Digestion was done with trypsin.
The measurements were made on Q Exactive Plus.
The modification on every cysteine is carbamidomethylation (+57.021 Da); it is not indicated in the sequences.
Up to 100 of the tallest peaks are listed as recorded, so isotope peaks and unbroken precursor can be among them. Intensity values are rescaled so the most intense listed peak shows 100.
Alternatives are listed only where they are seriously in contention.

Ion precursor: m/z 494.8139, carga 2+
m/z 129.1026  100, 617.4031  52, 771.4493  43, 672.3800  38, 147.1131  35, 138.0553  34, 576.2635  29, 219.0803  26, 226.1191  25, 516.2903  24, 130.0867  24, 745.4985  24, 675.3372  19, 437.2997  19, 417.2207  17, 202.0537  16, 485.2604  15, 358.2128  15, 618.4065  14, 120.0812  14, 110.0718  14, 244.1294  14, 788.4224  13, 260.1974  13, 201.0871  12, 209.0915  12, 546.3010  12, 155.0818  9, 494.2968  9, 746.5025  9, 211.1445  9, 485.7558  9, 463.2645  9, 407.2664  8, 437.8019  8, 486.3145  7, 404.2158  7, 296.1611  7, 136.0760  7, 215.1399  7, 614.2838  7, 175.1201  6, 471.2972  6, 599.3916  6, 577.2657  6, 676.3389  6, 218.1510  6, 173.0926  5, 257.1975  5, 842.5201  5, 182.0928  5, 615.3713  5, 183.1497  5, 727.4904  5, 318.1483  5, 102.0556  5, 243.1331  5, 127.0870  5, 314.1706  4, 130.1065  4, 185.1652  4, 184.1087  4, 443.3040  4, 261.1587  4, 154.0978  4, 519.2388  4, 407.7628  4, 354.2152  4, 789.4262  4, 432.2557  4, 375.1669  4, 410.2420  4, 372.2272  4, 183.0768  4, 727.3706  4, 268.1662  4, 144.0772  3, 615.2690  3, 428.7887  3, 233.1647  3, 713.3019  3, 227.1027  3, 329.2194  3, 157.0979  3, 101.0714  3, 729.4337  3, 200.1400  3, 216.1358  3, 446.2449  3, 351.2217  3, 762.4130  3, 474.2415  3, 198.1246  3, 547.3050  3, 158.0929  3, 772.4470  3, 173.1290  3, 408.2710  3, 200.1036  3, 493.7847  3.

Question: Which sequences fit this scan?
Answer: DKKPLFLK - 0.99

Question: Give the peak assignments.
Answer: y1 = 147.1131, y2 = 260.1974, y3 = 407.2664, y5 = 617.4031, y6 = 745.4985, y7²⁺ = 437.2997, b2 = 244.1294, b3 = 372.2272, b6 = 729.4337, b7 = 842.5201, y1-H2O = 129.1026, y1-NH3 = 130.0867, y7-NH3²⁺ = 428.7887, b2-H2O = 226.1191, b2-NH3 = 227.1027, b3-H2O = 354.2152, a2 = 216.1358, int(PLF) = 358.2128, int(PLFL) = 471.2972, immonium F = 120.0812, y1-H2O+i = 130.1065, y3+i = 408.2710, y7²⁺+i = 437.8019, y5+i = 618.4065, y6+i = 746.5025

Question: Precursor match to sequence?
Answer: The theoretical m/z is 494.8131, which gives an error of +1.6 ppm.